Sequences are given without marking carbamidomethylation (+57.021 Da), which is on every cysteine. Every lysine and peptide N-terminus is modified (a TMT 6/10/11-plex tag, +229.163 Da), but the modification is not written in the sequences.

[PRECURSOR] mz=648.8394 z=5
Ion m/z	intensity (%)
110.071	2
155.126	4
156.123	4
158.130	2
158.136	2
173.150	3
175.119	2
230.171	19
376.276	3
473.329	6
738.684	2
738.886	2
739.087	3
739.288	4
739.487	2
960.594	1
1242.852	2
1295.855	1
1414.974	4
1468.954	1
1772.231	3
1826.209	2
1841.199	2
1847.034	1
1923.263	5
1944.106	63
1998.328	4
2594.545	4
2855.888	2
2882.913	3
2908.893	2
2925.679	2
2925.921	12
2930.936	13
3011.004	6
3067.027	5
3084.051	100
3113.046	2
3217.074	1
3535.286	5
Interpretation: none found

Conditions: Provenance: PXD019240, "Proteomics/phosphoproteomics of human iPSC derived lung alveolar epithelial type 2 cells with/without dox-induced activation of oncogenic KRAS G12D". Biological source: Homo sapiens. Conditions of this sample: strain: iPSC line with NKX2-1 GFP and SFTPC tdTomato reporters; material: iPSC-derived alveolar epithelial type 2 cells; genotype: doxycycline-inducible KRAS G12D in AAVS1; extract: phosphopeptide enrichment; tmt mix: doxycycline vs vehicle. The proteins underwent trypsin digestion. Instrument | Q Exactive HF-X. Charge deconvolution was applied to those fragments whose charge was readable.